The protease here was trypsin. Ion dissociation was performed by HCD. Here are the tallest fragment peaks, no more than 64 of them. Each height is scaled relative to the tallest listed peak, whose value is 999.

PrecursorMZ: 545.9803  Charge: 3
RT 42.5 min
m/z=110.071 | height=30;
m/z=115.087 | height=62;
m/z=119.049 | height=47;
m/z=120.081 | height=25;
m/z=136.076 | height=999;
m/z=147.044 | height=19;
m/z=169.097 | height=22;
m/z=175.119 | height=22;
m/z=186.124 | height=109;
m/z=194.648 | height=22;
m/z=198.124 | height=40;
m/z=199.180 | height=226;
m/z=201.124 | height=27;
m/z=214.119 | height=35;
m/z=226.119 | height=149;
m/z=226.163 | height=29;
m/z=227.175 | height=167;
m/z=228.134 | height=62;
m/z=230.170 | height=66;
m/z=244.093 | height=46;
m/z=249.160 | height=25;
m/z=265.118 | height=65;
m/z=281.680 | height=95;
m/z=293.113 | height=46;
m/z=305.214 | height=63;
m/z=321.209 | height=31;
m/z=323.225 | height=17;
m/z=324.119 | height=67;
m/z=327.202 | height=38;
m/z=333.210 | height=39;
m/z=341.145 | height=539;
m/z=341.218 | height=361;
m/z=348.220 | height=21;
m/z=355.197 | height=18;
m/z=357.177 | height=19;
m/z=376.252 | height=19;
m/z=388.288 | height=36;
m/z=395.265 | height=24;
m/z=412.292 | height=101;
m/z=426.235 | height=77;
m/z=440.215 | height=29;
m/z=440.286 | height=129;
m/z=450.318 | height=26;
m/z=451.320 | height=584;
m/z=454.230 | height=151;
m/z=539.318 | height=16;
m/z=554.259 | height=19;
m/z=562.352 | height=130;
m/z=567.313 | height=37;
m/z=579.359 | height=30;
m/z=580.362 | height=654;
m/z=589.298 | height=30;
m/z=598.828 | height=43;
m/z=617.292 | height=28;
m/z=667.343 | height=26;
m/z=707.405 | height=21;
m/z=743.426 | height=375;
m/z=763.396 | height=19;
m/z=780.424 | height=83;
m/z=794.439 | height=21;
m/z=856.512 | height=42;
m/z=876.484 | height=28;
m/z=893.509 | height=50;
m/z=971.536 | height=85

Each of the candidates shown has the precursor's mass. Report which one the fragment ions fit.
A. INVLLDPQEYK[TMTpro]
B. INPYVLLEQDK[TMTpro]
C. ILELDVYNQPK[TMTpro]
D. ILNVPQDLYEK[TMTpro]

Answer D: ILNVPQDLYEK[TMTpro]. The matched b and y ions number 8 for A, 3 for B, 3 for C and 12 for D.

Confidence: near certain, 99%
Annotated peaks: y1 = 451.32, y1(2+) = 226.16, y2 = 580.36, y3 = 743.43, y4 = 856.51, y5 = 971.54, y7(2+) = 598.83, b2 = 227.18, b3 = 341.22, b4 = 440.29, b7 = 780.42, b8 = 893.51, y2-H2O = 562.35, y2-H2O(2+) = 281.68, b7-NH3 = 763.40, b8-NH3 = 876.48, a2 = 199.18, a4 = 412.29, internal NV-CO = 186.12, internal PQ-CO = 198.12, internal NV = 214.12, internal PQ = 226.12, internal LN = 228.13, internal QD = 244.09, internal YE-CO = 265.12, internal YE = 293.11, internal LNV = 327.20, internal PQD = 341.15, internal QDL = 357.18, internal VPQD = 440.22, internal PQDL = 454.23, internal PQDLY = 617.29, Y immonium = 136.08, cleaved tag = 305.21